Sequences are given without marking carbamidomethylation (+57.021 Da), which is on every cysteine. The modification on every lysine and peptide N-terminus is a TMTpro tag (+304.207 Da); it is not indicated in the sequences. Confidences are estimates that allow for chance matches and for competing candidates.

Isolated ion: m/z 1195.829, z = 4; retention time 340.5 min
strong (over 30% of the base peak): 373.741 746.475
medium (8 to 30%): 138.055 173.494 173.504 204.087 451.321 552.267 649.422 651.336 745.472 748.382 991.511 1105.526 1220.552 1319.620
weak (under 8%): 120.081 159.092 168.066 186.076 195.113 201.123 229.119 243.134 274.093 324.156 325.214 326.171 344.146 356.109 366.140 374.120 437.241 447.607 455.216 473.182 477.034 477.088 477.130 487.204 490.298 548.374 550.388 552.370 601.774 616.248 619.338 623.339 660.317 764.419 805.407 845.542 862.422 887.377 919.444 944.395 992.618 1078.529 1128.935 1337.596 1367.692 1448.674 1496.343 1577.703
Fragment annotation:
imm. F: 120.08
imm. W: 159.09
int(PP): 195.11
int(VE-CO): 201.12
int(VE): 229.12
int(LE): 243.13
int(PPE): 324.16
y(3)++: 325.21
int(DVE): 344.15
int(EED-H2O): 356.11
y(4)++: 373.74
int(EED): 374.12
int(ELPP): 437.24
y(1): 451.32
int(PELD): 455.22
int(EEDL): 487.20
b(2): 490.30
int(PPELD): 552.27
y(2): 552.37
b(3): 619.34
y(3): 649.42
int(PPELDV): 651.34
y(4): 746.48
b(4): 748.38
b(5): 805.41
y(5): 845.54
b(6): 862.42
b(7): 919.44
y(6): 992.62
b(8): 1105.53
b(9): 1220.55
b(10): 1319.62
b(11): 1448.67
b(12): 1577.70
Best match: GQEEGGGWDVEEDLELPPELDVPSGVSGSAEDGFFVPPTK
Est. probability: 0.90
PTMs: only the fixed ones; Molecular formula: C200[13C]14H321N45[15N]4O74; Cleavages seen: 17 of 39; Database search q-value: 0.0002; Measured neutral mass: 4779.287 Da; Order not fixed by the main ion series: G1-Q2, D13-F34

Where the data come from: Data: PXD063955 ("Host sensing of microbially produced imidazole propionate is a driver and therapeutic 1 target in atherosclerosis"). Sample: Mus musculus. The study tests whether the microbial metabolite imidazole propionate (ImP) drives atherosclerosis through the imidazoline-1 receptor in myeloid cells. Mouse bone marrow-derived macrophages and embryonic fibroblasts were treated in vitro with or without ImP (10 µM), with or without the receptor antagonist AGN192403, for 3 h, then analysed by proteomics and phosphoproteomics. Enzyme used for proteolysis: trypsin. Fragmentation: HCD; instrument: Orbitrap Fusion.